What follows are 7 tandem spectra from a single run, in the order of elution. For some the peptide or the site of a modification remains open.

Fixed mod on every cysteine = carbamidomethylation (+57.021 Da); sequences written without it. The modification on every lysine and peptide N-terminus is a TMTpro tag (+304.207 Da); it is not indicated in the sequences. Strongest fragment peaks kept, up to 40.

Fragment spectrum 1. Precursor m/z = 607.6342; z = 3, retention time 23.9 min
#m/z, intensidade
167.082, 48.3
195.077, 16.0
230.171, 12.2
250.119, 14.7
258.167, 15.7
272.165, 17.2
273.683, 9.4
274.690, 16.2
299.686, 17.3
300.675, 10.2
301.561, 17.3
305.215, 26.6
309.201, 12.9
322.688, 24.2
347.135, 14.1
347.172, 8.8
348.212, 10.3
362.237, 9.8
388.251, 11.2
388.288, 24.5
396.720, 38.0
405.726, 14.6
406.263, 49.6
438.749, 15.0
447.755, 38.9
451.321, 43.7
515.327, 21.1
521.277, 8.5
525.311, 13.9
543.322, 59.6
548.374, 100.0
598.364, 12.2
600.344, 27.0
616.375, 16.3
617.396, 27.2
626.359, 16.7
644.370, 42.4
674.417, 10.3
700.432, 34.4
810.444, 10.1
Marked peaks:
m/z 451.321: y1
m/z 548.374: y2
m/z 274.690: y2^2+
m/z 406.263: b1
m/z 543.322: b2
m/z 272.165: b2^2+
m/z 644.370: b3
m/z 322.688: b3^2+
m/z 617.396: y3-H3PO4
m/z 309.201: y3-H3PO4^2+
m/z 525.311: b2-H2O
m/z 626.359: b3-H2O
m/z 810.444: b5-H3PO4
m/z 405.726: b5-H3PO4^2+
m/z 515.327: a2
m/z 616.375: a3
m/z 305.215: tag ion
Proposed peptide: THTPS(+79.97)PTS(+79.97)PK
Probability correct: 95%
Modifications: phosphorylation on S5 and phosphorylation on S8
Precursor neutral mass: 1819.881 Da

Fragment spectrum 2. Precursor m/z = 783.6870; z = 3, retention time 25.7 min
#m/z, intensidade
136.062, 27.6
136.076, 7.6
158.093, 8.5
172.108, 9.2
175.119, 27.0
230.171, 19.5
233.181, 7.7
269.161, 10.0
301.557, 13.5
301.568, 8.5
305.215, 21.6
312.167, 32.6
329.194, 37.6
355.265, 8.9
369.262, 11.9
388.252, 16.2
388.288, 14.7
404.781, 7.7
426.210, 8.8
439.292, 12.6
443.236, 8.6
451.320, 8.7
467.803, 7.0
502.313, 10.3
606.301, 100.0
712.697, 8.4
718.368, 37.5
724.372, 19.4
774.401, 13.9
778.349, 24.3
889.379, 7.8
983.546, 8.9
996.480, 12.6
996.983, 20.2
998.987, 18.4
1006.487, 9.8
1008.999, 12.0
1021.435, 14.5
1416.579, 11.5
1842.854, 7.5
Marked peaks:
m/z 175.119: y1
m/z 329.194: y3
m/z 443.236: y4
m/z 606.301: y5
m/z 778.349: y7
m/z 1021.435: y9
m/z 369.262: b1^2+
m/z 404.781: b2^2+
m/z 158.093: y1-NH3
m/z 312.167: y3-NH3
m/z 426.210: y4-NH3
m/z 889.379: y8-H2O
m/z 439.292: b3-H3PO4^2+
m/z 467.803: b4-H3PO4^2+
m/z 136.076: Imm-Y
m/z 305.215: tag ion
Proposed peptide: KAS(+79.97)GS(+79.97)ENEGDYNPGR
Probability correct: 99%
Modifications: phosphorylation on S3 and phosphorylation on S5
Precursor neutral mass: 2348.039 Da

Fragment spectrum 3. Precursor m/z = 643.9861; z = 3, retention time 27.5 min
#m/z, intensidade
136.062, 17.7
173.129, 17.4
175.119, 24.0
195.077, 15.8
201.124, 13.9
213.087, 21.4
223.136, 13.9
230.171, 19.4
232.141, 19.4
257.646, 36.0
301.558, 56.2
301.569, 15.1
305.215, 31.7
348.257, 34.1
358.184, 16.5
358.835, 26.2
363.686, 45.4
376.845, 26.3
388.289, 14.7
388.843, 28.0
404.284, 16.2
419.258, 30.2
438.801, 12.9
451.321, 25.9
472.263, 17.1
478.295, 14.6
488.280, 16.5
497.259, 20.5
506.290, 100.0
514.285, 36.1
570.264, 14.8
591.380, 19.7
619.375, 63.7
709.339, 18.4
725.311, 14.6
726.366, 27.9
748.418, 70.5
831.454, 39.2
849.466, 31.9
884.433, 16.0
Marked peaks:
m/z 175.119: y1
m/z 232.141: y2
m/z 223.136: y4^2+
m/z 419.258: b1
m/z 506.290: b2
m/z 619.375: b3
m/z 748.418: b4
m/z 849.466: b5
m/z 514.285: y5-H3PO4
m/z 257.646: y5-H3PO4^2+
m/z 726.366: y7-H3PO4
m/z 363.686: y7-H3PO4^2+
m/z 884.433: y9-H3PO4
m/z 488.280: b2-H2O
m/z 831.454: b5-H2O
m/z 478.295: a2
m/z 591.380: a3
m/z 173.129: internal-SL-CO
m/z 201.124: internal-SL
m/z 213.087: internal-PD
m/z 305.215: tag ion
Proposed peptide: NSLETVGTPDS(+79.97)GRGR
Probability correct: 99%
Modifications: phosphorylation on S11
Precursor neutral mass: 1928.936 Da

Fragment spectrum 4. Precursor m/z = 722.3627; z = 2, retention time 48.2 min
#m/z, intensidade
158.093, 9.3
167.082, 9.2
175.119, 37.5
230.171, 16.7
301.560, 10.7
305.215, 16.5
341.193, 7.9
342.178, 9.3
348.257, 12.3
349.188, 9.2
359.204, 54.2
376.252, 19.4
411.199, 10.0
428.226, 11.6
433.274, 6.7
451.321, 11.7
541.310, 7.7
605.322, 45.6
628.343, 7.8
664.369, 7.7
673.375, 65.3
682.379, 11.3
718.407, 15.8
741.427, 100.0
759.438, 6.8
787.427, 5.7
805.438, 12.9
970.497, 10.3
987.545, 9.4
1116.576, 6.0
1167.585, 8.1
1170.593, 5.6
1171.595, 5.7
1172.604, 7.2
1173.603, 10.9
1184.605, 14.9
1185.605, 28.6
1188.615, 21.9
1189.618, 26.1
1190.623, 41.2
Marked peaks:
m/z 175.119: y1
m/z 359.204: y3
m/z 376.252: b1
m/z 433.274: b2
m/z 605.322: b4
m/z 718.407: b5
m/z 805.438: b6
m/z 158.093: y1-NH3
m/z 341.193: y3-H2O
m/z 342.178: y3-NH3
m/z 428.226: y4-H3PO4
m/z 541.310: y5-H3PO4
m/z 628.343: y6-H3PO4
m/z 741.427: y7-H3PO4
m/z 411.199: y7-H2O^2+
m/z 970.497: y10-H3PO4
m/z 787.427: b6-H2O
m/z 987.545: b8-H3PO4
m/z 348.257: a1
m/z 673.375: p-H3PO4^2+
m/z 305.215: tag ion
Proposed peptide: AGGDLSLS(+79.97)PSR
Probability correct: 99%
Modifications: phosphorylation on S8
Precursor neutral mass: 1442.711 Da

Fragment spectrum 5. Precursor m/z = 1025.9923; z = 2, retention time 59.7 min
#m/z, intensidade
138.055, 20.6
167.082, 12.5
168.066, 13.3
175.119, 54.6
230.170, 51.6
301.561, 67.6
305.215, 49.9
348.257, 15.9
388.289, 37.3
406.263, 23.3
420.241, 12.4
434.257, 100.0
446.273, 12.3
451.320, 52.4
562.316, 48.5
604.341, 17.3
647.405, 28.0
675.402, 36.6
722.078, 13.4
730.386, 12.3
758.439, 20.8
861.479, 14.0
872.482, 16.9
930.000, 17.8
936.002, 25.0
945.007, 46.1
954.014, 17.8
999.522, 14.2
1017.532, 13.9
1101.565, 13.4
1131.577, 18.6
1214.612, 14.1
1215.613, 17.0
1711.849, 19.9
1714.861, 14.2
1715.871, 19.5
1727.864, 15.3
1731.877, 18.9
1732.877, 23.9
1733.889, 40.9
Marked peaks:
m/z 175.119: y1
m/z 446.273: y4
m/z 604.341: y6
m/z 861.479: y9
m/z 434.257: b1
m/z 562.316: b2
m/z 675.402: b3
m/z 730.386: y8-H2O
m/z 1017.532: y11-H3PO4
m/z 1131.577: y12-H3PO4
m/z 758.439: b4-CH4SO
m/z 872.482: b5-CH4SO
m/z 406.263: a1
m/z 647.405: a3
m/z 305.215: tag ion
Proposed peptide: EQLM(+15.99)NSS(+79.97)LGSGTASLR
Probability correct: 45%
Lower-ranked matches: EQLM(+15.99)NSSLGS(+79.97)GTASLR (prob. 25%); EQLM(+15.99)NS(+79.97)SLGSGTASLR (prob. 25%)
The peaks do not settle the modification site.
Precursor neutral mass: 2049.970 Da

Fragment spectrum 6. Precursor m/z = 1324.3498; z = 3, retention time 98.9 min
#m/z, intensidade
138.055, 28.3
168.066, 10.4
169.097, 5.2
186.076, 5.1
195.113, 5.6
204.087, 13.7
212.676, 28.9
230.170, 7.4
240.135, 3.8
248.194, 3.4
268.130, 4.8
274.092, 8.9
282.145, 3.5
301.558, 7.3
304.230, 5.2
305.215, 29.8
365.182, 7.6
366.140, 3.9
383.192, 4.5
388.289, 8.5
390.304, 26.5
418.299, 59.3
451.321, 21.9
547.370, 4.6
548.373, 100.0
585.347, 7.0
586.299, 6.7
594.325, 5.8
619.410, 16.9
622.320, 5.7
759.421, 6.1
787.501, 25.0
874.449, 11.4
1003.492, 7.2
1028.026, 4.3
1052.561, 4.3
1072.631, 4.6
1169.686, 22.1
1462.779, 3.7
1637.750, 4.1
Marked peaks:
m/z 451.321: y1
m/z 548.373: y2
m/z 619.410: y3
m/z 787.501: y5
m/z 1072.631: y8
m/z 1169.686: y9
m/z 585.347: y9^2+
m/z 418.299: b1
m/z 759.421: b4
m/z 874.449: b5
m/z 1003.492: b6
m/z 1028.026: b18-H3PO4^2+
m/z 390.304: a1
m/z 169.097: internal-PA
m/z 195.113: internal-PP
m/z 240.135: internal-APA
m/z 282.145: internal-PPS
m/z 383.192: internal-PPST
m/z 305.215: tag ion
Proposed peptide: LPEDDEPPARPPAPAGAS(+79.97)PLAEPAAPPSTPAAPK
Probability correct: 90%
Modifications: phosphorylation on S18
Precursor neutral mass: 3970.028 Da

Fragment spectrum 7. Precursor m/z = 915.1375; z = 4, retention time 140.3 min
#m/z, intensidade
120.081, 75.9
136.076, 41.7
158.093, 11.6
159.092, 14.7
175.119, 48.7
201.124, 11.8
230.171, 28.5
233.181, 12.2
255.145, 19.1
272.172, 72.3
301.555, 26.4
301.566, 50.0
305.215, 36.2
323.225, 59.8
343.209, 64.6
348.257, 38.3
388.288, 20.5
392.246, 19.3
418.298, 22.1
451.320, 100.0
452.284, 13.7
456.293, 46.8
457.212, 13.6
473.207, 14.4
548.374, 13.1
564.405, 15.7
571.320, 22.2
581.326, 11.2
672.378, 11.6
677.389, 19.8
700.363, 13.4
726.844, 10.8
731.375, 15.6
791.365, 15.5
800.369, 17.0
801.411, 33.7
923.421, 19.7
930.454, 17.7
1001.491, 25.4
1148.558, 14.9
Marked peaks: nothing assigned
Proposed peptide: unidentified
Precursor neutral mass: 3656.521 Da

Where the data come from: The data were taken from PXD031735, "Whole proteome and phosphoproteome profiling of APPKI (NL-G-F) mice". Biological source: Mus musculus. Sample details: material: brain. Proteins were proteolysed with trypsin. Instrument and fragmentation method: Q Exactive HF, HCD.